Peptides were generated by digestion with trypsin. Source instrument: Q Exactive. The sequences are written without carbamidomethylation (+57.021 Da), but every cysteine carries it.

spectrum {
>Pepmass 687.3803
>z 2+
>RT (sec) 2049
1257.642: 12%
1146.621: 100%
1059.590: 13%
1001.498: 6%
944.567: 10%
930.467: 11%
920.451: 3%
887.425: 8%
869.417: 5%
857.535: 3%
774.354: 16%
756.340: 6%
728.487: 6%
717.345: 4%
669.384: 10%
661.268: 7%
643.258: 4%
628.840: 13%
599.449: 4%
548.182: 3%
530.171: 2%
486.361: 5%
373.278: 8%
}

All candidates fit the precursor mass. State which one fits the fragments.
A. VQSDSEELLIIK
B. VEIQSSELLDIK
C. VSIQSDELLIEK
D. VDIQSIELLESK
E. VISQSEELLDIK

It's A: VQSDSEELLIIK.

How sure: high
Ions assigned: y10+ at 1146.621, y9+ at 1059.590, y11-H2O++ at 628.840, y11-NH3+ at 1257.642, y8+ at 944.567, y3+ at 373.278, y6+ at 728.487, b9+ at 1001.498, y4+ at 486.361, y5+ at 599.449, y7+ at 857.535